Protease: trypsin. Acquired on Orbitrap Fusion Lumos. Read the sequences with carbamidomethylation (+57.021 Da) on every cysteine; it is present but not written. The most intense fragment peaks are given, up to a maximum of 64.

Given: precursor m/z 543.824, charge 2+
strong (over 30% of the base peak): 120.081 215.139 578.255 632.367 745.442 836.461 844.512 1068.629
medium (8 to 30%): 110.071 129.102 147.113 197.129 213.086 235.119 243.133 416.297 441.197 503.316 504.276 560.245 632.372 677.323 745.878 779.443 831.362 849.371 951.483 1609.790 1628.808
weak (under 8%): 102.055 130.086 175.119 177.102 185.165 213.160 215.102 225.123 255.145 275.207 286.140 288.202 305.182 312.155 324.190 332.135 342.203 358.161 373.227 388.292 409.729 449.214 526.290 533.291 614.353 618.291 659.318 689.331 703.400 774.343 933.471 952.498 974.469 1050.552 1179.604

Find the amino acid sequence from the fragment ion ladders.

A precursor at m/z 543.824 with charge 2+ means a neutral mass of 1085.633 Da.

y series from the C-terminal end, starting value H2O + H+ (19.018):
y1 147.113: +128.095 = K
y2 275.207: +128.094 = K
y3 388.292: +113.085 = L/I
y4 503.316: +115.024 = D
y5 632.367: +129.051 = E
y6 745.442: +113.075 = L/I
y7 844.512: +99.070 = V
Step from the last y ion to MH+: 242.13 = possibly E + L/I, or K + N (order not shown)

b ions, from the N-terminus, starting at a proton (1.007):
b2 243.133: +242.126 = possibly E + L/I, or K + N (order not shown)
b3 342.203: +99.070 = V

The steps fix [242.126 Da]VLEDLKK, where a mass stands for residues that they leave open. Any L could be I.

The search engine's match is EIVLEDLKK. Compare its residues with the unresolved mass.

The gap of 242.126 is EI, calculated 242.127.
Whole peptide: calculated 1085.633 Da, measured 1085.633.

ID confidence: 99%
Peaks accounted for:
102.055: a1+
129.102: y1-H2O+
130.086: y1-NH3+
147.113: y1+
185.165: internal IV-CO
213.160: internal IV
215.139: a2+
225.123: b2-H2O+
243.133: b2+
275.207: y2+
324.190: b3-H2O+
342.203: b3+
358.161: internal LED
373.227: y6++
388.292: y3+
503.316: y4+
614.353: y5-H2O+
632.367: y5+
745.442: y6+
844.512: y7+